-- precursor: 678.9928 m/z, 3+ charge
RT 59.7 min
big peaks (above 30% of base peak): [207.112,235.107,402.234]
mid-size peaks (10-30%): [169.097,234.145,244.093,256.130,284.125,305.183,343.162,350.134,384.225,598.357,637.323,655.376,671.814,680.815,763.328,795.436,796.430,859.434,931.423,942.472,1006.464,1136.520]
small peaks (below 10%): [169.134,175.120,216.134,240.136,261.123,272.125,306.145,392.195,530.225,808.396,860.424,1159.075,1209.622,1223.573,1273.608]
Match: AYANAGVDPAVM[Oxidation]GM[Oxidation]GPVPASK (very high, 99%)
PTMs: oxidation on M12 and oxidation on M14; Molecular formula: C87H139N23O29S2; Calculated monoisotopic mass: 2033.9550 Da; Mass error: +0.7 ppm; Intensity explained: 76%; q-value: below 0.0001; Protein: Acetyl-CoA acetyltransferase (Acetoacetyl-CoA thiolase) (phaA, Q1LNN6); Residues: 278-298; Taxon: Cupriavidus metallidurans; Measured neutral mass: 2033.957 Da; Stretches of unproven order: A1-Y2, A5-D8, P9-V11, G13-M14, P16-V17, S20-K21
Peak identities: [(234.145, "y2 +SK"), (305.183, "y3 +A"), (402.234, "y4 +P"), (598.357, "y6 +PV"), (655.376, "y7 +G"), (859.434, "y9 +GM[Oxidation]"), (1006.464, "y10 +M[Oxidation]"), (1273.608, "y13 +PAV"), (637.323, "y13(2+)"), (808.396, "y17(2+)"), (235.107, "b2 +AY"), (306.145, "b3 +A"), (216.134, "y2-H2O"), (384.225, "y4-H2O"), (795.436, "y9-CH4SO"), (942.472, "y10-CH4SO"), (1209.622, "y13-CH4SO"), (207.112, "a2"), (169.097, "internal PA"), (256.130, "internal PAS"), (272.125, "internal GVD"), (284.125, "internal DPA"), (343.162, "internal AGVD")]

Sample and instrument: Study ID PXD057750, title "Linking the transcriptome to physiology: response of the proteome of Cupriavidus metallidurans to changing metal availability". Source organism: Cupriavidus metallidurans CH34. Experimental condition: medium: Tris-buffered mineral salt medium with sodium gluconate. The digesting enzyme was trypsin. MS2 spectra: HCD, acquired on Orbitrap Exploris 480.